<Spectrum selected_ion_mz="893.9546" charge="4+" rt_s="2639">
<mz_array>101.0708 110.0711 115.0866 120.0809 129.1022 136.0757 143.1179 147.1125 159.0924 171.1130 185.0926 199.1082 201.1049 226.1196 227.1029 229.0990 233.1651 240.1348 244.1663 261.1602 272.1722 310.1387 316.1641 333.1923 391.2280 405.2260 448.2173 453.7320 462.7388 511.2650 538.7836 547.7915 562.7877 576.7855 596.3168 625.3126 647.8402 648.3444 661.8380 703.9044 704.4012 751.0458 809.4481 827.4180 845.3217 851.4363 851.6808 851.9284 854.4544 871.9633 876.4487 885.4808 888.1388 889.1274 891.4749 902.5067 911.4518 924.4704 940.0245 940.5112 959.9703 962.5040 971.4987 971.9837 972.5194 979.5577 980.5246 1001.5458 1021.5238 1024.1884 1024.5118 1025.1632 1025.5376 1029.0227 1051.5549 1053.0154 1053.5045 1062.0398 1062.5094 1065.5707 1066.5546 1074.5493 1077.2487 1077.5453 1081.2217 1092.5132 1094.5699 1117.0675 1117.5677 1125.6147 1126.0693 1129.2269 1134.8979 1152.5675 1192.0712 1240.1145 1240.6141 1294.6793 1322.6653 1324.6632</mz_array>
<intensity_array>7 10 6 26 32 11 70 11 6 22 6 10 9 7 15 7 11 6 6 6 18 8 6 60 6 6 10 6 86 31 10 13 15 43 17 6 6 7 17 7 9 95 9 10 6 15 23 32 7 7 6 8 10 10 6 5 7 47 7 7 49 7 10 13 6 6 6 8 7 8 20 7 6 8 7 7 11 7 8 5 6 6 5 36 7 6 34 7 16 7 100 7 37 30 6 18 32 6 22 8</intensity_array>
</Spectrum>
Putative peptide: AVPGFRLTHDPMPPDFSGEDYLKRLWVDWK [90%]
Modified residues: none; Chemical formula: C167H242N42O44S; Precursor mass error: +5.1 ppm; Share of listed intensity explained: 50%; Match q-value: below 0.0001; Protein match: S-adenosylmethionine-dependent methyltransferase domain-containing protein (Amuc_1977, B2UNS4); Position in protein: 268-297; Protein's organism: Akkermansia muciniphila; Residues whose order the peaks leave open: A1-V2, P3-H9, F16-S17, G18-D20, Y21-V27
Peak identities: y1 (147.1125), y2 (333.1923), y3 (448.2173), y10(2+) (703.9044), y13(2+) (854.4544), y15(2+) (971.4987), y16(2+) (1029.0227), y17(2+) (1077.5453), y18(2+) (1126.0693), y18(3+) (751.0458), y20(2+) (1240.1145), y28(3+) (1134.8979), b2 (171.1130), b9 (979.5577), b10 (1094.5699), b10(2+) (547.7915), b11(2+) (596.3168), b12 (1322.6653), b12(2+) (661.8380), y1-18 (129.1022), y2-17 (316.1641), y18-18(2+) (1117.0675), y18-17(2+) (1117.5677), b9-17 (962.5040), b10-18(2+) (538.7836), a2 (143.1179), a12 (1294.6793), int. PM-28 (201.1049), int. PM (229.0990), int. PPD (310.1387), Imm-H (110.0711), Imm-F (120.0809), Imm-Y (136.0757), Imm-W (159.0924), y10(2+) isotope (704.4012), y20(2+) isotope (1240.6141)

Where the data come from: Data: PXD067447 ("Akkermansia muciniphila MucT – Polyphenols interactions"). Species: Akkermansia muciniphila ATCC BAA-835. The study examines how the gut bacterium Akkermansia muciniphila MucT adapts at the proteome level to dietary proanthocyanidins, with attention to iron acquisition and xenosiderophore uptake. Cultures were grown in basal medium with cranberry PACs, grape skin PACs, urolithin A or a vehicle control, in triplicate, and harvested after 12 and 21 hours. Recorded for this sample: strain: MucT (ATCC BAA-835); material: cells; medium: basal medium; treatment: vehicle control; time: 21 h. Protein cleavage by trypsin. MS2 spectra: HCD, acquired on Orbitrap Exploris 480.